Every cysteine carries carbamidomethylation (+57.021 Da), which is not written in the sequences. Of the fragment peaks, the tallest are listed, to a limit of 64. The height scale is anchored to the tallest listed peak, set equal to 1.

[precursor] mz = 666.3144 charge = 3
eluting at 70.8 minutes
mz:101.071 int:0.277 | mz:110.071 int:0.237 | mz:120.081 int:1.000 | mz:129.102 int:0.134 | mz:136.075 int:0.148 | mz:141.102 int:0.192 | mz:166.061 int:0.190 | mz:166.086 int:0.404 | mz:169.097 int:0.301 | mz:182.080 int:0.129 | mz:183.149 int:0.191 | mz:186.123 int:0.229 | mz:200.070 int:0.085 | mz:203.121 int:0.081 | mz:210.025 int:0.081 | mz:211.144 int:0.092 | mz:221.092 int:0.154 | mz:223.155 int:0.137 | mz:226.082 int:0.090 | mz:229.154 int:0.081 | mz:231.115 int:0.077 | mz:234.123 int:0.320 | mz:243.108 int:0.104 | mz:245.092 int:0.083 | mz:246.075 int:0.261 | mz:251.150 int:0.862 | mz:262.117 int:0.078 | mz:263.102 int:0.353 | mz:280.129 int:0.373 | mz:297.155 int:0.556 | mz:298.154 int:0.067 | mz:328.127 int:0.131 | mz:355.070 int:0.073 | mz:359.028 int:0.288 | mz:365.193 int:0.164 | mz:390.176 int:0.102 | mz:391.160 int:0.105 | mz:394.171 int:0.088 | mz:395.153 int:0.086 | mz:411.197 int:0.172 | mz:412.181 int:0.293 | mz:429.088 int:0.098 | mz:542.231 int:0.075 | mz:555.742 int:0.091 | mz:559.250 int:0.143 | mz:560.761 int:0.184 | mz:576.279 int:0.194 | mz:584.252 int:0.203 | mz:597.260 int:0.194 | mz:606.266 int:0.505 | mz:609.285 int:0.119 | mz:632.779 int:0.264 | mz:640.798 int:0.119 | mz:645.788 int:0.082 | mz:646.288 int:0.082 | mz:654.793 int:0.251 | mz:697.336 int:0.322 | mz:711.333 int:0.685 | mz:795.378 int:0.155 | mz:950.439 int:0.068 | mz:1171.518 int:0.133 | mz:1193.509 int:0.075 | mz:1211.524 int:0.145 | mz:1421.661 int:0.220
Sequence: LHNFEATHCTPLPAQNF, 0.99
PTMs: only the fixed ones | Calculated monoisotopic mass: 1995.9261 Da | Error: -2.4 ppm | Taxon: Homo sapiens | Order taken from the database: L1-H2, F4-H8, P13-A14
Ions assigned: 101.07 (imm Q); 110.07 (imm H); 120.08 (imm F); 141.10 (PA-CO internal); 166.09 (y1); 169.10 (PA internal); 183.15 (PL-CO internal); 211.14 (PL internal); 223.16 (a2); 243.11 (QN internal); 251.15 (b2); 262.12 (y2-H2O); 263.10 (y2-NH3); 280.13 (y2); 297.16 (PAQ internal); 365.19 (b3); 390.18 (y3-H2O); 391.16 (y3-NH3); 411.20 (PAQN internal); 555.74 (b9^2); 559.25 (y5-NH3); 576.28 (y5); 597.26 (b10-H2O^2); 606.27 (b10^2); 645.79 (b11-H2O^2); 646.29 (b11-H2O^2 13C); 654.79 (b11^2); 711.33 (b12^2); 795.38 (b14^2); 950.44 (b8); 1193.51 (b10-H2O); 1211.52 (b10); 1421.66 (b12)

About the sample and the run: Taxon: Homo sapiens. Recorded for this sample: material: prefrontal cortex, sarkosyl-insoluble filament extract; clinical group: FTLD-TDP type C; extract: sarkosyl-insoluble, chymotrypsin digest; fraction: 4. Cleaved with chymotrypsin. The mass spectrometer used was Q Exactive Plus, with HCD as the fragmentation method.